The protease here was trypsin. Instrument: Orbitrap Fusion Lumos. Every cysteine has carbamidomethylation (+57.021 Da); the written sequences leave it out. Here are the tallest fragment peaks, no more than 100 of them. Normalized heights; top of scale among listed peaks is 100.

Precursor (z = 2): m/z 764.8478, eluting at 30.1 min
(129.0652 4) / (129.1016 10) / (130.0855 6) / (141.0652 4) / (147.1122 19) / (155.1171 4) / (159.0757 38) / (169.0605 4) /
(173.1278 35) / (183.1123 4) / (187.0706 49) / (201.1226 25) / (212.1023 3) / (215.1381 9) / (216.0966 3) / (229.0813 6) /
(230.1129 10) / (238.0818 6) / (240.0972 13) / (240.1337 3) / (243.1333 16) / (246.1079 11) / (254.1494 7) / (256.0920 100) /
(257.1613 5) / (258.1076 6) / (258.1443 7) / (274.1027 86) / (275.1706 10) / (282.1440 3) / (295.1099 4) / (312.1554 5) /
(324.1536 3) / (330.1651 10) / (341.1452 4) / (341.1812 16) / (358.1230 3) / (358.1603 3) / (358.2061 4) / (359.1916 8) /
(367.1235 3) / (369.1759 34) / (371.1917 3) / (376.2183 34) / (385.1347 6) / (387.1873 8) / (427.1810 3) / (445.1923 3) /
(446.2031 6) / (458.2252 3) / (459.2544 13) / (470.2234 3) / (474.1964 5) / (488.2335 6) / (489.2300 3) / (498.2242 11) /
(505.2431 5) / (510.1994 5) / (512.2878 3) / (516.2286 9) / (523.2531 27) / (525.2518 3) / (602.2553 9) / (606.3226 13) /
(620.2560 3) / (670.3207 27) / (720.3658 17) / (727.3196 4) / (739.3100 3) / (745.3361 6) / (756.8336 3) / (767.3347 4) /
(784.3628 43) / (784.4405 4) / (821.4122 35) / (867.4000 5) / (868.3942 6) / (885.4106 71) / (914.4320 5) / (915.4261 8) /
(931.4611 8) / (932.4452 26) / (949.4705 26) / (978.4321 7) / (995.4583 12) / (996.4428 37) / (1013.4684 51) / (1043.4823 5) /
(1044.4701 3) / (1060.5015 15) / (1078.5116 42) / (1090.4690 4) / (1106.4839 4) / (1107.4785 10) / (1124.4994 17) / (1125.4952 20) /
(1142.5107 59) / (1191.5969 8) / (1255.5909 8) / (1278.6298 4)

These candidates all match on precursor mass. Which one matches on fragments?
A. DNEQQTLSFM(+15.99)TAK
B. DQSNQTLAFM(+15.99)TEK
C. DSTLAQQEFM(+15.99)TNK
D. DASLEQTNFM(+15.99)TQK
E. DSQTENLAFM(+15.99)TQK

D, which is DASLEQTNFM(+15.99)TQK. b and y ions matched in the spectrum: 1 for A, 1 for B, 2 for C, 15 for D and 5 for E.

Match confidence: 99%
Peak annotations: 147.1122 y_1, 275.1706 y_2, 376.2183 y_3, 523.2531 y_4, 670.3207 y_5, 784.3628 y_6, 885.4106 y_7, 1013.4684 y_8, 1142.5107 y_9, 1255.5909 y_10, 187.0706 b_2, 274.1027 b_3, 387.1873 b_4, 516.2286 b_5, 745.3361 b_7, 129.1016 y_1-H2O, 130.0855 y_1-NH3, 257.1613 y_2-H2O, 258.1443 y_2-NH3, 358.2061 y_3-H2O, 359.1916 y_3-NH3, 459.2544 y_4-CH4SO, 505.2431 y_4-H2O, 606.3226 y_5-CH4SO, 720.3658 y_6-CH4SO, 767.3347 y_6-NH3, 821.4122 y_7-CH4SO, 867.4000 y_7-H2O, 949.4705 y_8-CH4SO, 995.4583 y_8-H2O, 996.4428 y_8-NH3, 1078.5116 y_9-CH4SO, 1124.4994 y_9-H2O, 1191.5969 y_10-CH4SO, 1278.6298 y_11-CH4SO, 169.0605 b_2-H2O, 256.0920 b_3-H2O, 369.1759 b_4-H2O, 727.3196 b_7-H2O, 159.0757 a_2, 246.1079 a_3, 488.2335 a_5, 173.1278 SL-CO internal, 183.1123 SL-H2O internal, 201.1226 SL internal, 212.1023 QT-H2O internal, 215.1381 LE-CO internal, 216.0966 TN internal, 230.1129 QT internal, 240.0972 EQ-H2O internal, 243.1333 LE internal, 258.1076 EQ internal, 295.1099 FM(+15.99) internal, 312.1554 SLE-H2O internal, 330.1651 SLE internal, 371.1917 LEQ internal, 458.2252 SLEQ internal, 510.1994 TNFM(+15.99) internal, 1125.4952 y_9-H2O isotope